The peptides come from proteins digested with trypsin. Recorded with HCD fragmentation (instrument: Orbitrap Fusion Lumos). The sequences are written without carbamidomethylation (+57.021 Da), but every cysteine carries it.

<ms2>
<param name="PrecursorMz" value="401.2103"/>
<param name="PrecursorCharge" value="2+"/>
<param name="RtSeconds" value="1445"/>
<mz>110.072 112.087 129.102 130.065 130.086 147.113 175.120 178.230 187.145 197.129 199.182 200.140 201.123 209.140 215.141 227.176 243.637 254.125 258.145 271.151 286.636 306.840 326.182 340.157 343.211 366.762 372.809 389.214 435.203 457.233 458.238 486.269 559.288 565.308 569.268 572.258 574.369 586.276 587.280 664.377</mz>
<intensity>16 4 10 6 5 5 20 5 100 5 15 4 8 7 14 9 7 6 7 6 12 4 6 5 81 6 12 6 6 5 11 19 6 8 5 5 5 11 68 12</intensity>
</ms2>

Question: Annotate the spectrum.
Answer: R-NH3 immonium (112.087) | y1 (175.120) | a2 (187.145) | b2-H2O (197.129) | b2 (215.141) | y3-NH3 (326.182) | y3 (343.211) | y4 (458.238) | y5-H2O (569.268) | y5 (587.280)

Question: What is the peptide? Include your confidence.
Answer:
#1 TIEDPAR - 0.95